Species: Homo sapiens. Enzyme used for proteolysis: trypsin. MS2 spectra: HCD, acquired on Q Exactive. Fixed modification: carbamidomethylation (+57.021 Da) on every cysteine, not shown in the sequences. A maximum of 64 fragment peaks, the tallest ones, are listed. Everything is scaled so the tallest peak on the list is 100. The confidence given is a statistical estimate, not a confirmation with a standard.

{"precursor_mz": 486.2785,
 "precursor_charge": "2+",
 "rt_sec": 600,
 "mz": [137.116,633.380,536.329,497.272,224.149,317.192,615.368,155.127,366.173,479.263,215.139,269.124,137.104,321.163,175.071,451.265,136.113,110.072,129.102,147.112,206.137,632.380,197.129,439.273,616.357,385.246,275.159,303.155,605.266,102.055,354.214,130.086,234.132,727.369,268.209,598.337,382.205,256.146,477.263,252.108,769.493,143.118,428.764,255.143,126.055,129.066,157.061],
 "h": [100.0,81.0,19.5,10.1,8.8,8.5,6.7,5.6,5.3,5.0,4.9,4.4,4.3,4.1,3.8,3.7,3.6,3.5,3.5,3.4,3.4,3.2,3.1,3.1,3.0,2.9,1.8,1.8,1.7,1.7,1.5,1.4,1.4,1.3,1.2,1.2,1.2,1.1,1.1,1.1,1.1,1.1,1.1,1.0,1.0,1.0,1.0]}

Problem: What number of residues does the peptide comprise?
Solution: Number of residues: 9.

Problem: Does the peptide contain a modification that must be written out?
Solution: Yes. Mods: a heavy SILAC label on K3 and a heavy SILAC label on K9.

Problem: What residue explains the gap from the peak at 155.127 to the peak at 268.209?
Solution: Delta = 113.082; match: leucine or isoleucine (L/I) (residue mass 113.084).

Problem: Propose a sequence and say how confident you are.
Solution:
#1 DSK(+8.01)PPGNLK(+8.01): 0.99

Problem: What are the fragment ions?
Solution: y1-H2O = 137.116, y6 = 633.380, y5 = 536.329, internal SK(+8.01) = 224.149, y6^2 = 317.192, y1 = 155.127, internal PPGN = 366.173, internal PPGNL = 479.263, internal PGN = 269.124, b3-H2O = 321.163, a2 = 175.071, internal SK(+8.01)-H2O = 206.137, y4 = 439.273, y6-NH3 = 616.357, y7^2 = 385.246, y2 = 268.209, internal PGNL = 382.205, y7 = 769.493, y8^2 = 428.764

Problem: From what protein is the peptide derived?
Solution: DNA-dependent protein kinase catalytic subunit (PRKDC, P78527), residues 3673 to 3681.

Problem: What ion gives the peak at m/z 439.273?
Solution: Peak at m/z 439.273, assigned y4: the last 4 residues (GNLK), charge 1+.